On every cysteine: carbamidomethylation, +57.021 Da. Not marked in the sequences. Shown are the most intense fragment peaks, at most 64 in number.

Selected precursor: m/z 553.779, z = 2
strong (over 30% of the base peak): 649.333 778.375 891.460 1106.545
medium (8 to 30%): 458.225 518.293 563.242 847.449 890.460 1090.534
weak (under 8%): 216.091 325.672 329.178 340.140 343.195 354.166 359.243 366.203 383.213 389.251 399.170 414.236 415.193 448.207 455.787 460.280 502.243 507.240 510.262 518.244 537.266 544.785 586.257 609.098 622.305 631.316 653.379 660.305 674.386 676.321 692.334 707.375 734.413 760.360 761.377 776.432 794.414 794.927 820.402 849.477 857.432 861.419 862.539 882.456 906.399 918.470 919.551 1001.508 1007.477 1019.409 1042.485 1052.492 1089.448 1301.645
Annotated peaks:
  329.178 b3+
  389.251 y2+
  458.225 b4+
  510.262 y7++
  518.293 y3+
  649.333 y4+
  760.360 y5-H2O+
  778.375 y5+
  891.460 y6+
  1001.508 y7-H2O+
  1106.545 parent+
Top hit: SQLEMEK(hib)R, probability 0.90
PTMs: hydroxyisobutyrylation on K7
Molecular formula: C45H79N13O17S
Calculated monoisotopic mass: 1105.5438 Da
Bonds covered: 6 of 7
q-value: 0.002
Protein's organism: Mus musculus
Neutral mass: 1105.543 Da
Order not shown by the fragments: K7-R8

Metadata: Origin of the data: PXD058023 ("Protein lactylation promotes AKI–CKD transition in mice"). Organism: Mus musculus. Conditions of this sample: material: kidney. Enzyme used for proteolysis: trypsin. Measurements were performed with timsTOF Pro as the instrument. Note that fragments of known charge are reported as if singly charged.